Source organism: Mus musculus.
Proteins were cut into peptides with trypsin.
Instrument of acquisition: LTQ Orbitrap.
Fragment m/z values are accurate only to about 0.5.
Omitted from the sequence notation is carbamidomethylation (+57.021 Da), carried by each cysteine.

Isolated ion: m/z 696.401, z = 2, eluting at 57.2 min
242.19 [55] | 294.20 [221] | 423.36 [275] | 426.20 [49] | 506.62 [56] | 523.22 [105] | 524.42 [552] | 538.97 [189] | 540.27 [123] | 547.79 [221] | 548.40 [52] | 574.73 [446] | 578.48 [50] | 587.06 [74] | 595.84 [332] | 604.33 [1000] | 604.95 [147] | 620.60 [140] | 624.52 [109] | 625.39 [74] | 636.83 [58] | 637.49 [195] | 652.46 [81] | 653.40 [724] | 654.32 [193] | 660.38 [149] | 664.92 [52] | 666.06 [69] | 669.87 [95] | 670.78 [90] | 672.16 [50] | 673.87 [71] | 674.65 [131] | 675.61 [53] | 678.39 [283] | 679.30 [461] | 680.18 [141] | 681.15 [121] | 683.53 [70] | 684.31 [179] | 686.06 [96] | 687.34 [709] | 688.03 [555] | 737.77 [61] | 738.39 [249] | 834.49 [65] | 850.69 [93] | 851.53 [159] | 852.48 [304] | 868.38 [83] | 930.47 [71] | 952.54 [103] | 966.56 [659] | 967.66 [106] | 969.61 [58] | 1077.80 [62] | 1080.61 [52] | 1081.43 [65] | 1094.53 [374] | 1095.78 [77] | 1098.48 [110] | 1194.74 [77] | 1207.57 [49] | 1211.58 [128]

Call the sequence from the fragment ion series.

Given a precursor m/z of 696.401 and a charge of 2+, the neutral mass equals 1390.787 Da.

From the C-terminus, the y series, with water plus one proton (19.018) as its origin:
y2 294.20: +275.18 = a mass that would fit C(+57.02) + D, or F + K/Q, or K/Q + M(+15.99)
y3 423.36: +129.16 = E
y4 524.42: +101.06 = T
y5 637.49: +113.07 = L/I
y6 738.39: +100.90 = T
y7 852.48: +114.09 = N
y8 966.56: +114.08 = N
y9 1094.53: +127.97 = K/Q
y10 1207.57: +113.04 = L/I
Whole peptide (MH+) minus the last y ion: 184.22 = a mass that would fit A + L/I, or P + S

b ladder, read from the N-terminal end, beginning with a proton (1.007):
b 426.20: +425.19 = residues not identified by this step
b 540.27: +114.07 = N
b 868.38: +328.11 = residues not identified by this step
b 969.61: +101.23 = T
b 1098.48: +128.87 = E
b 1211.58: +113.10 = L/I
(MH+ - H2O) less the final b ion: 162.20 = residues not identified by this step

What the steps support is <184.22>L(K/Q)NNTLTEL<162.20>; they leave the rest open. Read L as L or I.

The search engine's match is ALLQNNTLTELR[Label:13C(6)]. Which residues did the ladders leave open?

Gap 184.22 -> AL (184.121)
Gap 162.20 -> R[Label:13C(6)] (162.121)
Its calculated mass is 1390.788 Da, and the precursor gives 1390.787.

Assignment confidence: firm
Labelled peaks: y10++ = 604.33 | p-H2O++ = 687.34 | y8 = 966.56 | y4 = 524.42 | y9 = 1094.53 | y7 = 852.48 | y3 = 423.36 | y6 = 738.39 | y9++ = 547.79 | y2 = 294.20 | y5 = 637.49 | y9-H2O++ = 538.97 | b8-NH3 = 851.53 | b11 = 1211.58 | b5 = 540.27 | b10 = 1098.48 | y8 M+1 = 967.66 | b5-NH3 = 523.22 | b9-NH3 = 952.54 | b8 = 868.38 | b11-NH3 = 1194.74 | y7-H2O = 834.49 | b9 = 969.61 | b10-H2O = 1080.61 | b4 = 426.20 | y10 = 1207.57